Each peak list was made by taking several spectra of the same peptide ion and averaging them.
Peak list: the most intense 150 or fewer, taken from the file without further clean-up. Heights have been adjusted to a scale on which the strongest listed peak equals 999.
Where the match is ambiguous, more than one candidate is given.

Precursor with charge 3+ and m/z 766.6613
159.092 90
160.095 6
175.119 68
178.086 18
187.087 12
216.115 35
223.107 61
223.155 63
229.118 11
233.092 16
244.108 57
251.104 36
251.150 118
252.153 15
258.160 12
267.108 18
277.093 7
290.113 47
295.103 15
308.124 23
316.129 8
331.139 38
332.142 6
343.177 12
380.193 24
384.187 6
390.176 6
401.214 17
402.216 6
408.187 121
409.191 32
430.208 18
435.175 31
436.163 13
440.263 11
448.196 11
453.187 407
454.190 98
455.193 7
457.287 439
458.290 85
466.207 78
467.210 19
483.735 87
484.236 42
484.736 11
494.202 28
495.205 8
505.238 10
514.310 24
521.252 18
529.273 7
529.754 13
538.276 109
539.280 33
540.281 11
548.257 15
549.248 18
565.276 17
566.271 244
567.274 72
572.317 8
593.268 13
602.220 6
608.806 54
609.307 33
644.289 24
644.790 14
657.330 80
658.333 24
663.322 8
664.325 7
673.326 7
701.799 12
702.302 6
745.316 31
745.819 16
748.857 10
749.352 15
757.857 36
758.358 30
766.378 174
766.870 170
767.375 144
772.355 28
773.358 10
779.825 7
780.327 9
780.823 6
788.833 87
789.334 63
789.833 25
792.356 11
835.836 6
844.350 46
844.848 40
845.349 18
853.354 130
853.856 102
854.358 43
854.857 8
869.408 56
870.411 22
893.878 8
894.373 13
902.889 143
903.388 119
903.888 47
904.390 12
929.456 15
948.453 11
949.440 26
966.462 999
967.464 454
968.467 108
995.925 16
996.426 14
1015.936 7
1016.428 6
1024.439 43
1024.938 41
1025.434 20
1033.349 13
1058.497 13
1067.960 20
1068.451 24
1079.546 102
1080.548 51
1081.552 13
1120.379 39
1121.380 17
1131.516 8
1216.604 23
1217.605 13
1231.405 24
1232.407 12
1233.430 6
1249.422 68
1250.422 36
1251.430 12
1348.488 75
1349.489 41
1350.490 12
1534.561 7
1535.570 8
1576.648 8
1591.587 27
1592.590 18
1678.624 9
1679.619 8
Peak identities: 175.119 = y1; 457.287 = y4; 572.317 = y5; 929.456 = y7; 1058.497 = y8; 529.754 = y8^2; 644.289 = y10^2; 701.799 = y11^2; 745.316 = y12^2; 1576.648 = y13; 788.833 = y13^2; 853.354 = y14^2; 902.889 = y15^2; 995.925 = y16^2; 1024.439 = y17^2; 1067.960 = y18^2; 251.104 = b2; 308.124 = b3; 494.202 = b4; 593.268 = b5; 440.263 = y4-17; 779.825 = y13-18^2; 780.327 = y13-17^2; 844.350 = y14-18^2; 893.878 = y15-18^2; 894.373 = y15-17^2; 233.092 = b2-18; 290.113 = b3-18; 223.107 = a2; 466.207 = a4; 565.276 = a5; 331.139 = int(SGW); 343.177 = int(GWV); 430.208 = int(SGWV); 602.220 = int(DEH(+57.02)Y); 159.092 = imm. W; 160.095 = imm. W+i; 332.142 = int(SGW)+i; 458.290 = y4+i; 467.210 = a4+i; 495.205 = b4+i; 644.790 = y10^2+i; 702.302 = y11^2+i; 745.819 = y12^2+i; 780.823 = y13-17^2+i; 789.334 = y13^2+i; 789.833 = y13^2+2i; 844.848 = y14-18^2+i; 845.349 = y14-18^2+2i; 853.856 = y14^2+i; 854.358 = y14^2+2i; 854.857 = y14^2+3i; 903.388 = y15^2+i; 903.888 = y15^2+2i; 904.390 = y15^2+3i; 996.426 = y16^2+i; 1024.938 = y17^2+i; 1025.434 = y17^2+2i; 1068.451 = y18^2+i
Assignment: YSGWVESSDNDEH(+57.02)YDPGKR
Estimated confidence: 0.80
Also possible: YSGWVESSDNDEHYD(+57.02)PGKR - 0.15
The fragments leave the site open.
Protein: Protease 7 (ompT, P09169); Taxon: Escherichia coli

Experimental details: Sample: Escherichia coli. The data were collected using HCD fragmentation.